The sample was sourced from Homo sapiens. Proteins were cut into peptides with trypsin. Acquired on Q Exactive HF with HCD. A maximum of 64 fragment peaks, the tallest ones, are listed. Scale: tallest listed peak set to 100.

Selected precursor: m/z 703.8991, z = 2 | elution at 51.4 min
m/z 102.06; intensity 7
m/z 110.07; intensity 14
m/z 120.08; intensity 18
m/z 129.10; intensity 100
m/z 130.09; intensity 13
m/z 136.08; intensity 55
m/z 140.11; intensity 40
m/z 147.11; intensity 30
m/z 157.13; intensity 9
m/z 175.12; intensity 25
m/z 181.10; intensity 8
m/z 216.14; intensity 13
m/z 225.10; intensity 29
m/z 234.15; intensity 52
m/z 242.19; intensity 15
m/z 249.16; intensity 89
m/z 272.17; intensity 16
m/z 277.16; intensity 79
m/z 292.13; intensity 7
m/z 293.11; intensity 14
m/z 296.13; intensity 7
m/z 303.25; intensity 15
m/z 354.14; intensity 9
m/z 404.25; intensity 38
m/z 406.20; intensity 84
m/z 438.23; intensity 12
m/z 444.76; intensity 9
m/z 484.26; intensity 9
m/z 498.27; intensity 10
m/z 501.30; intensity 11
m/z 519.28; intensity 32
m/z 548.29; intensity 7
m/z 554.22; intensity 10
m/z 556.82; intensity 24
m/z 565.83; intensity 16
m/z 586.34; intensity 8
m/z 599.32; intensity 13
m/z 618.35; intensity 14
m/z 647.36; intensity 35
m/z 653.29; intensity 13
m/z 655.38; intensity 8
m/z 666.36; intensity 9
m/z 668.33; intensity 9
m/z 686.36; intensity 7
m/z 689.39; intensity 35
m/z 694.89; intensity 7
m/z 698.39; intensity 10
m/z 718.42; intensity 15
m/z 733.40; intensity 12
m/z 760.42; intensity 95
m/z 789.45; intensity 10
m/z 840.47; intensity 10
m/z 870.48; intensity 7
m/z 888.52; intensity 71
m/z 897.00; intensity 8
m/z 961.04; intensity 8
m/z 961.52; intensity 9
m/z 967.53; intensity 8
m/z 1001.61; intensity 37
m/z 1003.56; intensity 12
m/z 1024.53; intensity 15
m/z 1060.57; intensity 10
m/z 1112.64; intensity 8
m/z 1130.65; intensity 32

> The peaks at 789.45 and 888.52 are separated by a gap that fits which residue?
The separation is 99.07, consistent with valine (V) at residue mass 99.07.

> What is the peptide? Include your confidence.
LYELKAAVDGLSK (confidence 99%)

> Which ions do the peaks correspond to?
{"y_1-H2O": 129.10, "y_8": 760.42, "a_2": 249.16, "b_3": 406.20, "b_2": 277.16, "b_8": 888.52, "imm Y": 136.08, "y_2": 234.15, "y_4": 404.25, "y_10": 1001.61, "y_12 2+": 647.36, "y_7": 689.39, "y_11": 1130.65, "b_4": 519.28, "y_1": 147.11, "y_11-H2O 2+": 556.82, "y_11 2+": 565.83, "b_6": 718.42, "internal LK": 242.19, "internal YE": 293.11, "y_6": 618.35, "y_1-NH3": 130.09, "y_2-H2O": 216.14, "y_10 2+": 501.30, "b_10": 1060.57, "b_7": 789.45, "b_8 2+": 444.76, "y_11-H2O": 1112.64, "precursor-H2O 2+": 694.89, "imm E": 102.06}

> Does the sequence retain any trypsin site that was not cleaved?
The missed-cleavage count is 1, with no cut after K5.

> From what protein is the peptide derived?
Aminoacyl tRNA synthase complex-interacting multifunctional protein 2 (AIMP2, Q13155), residues 66 to 78.

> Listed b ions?
b2, b3, b4, b6, b7, b8 and b10.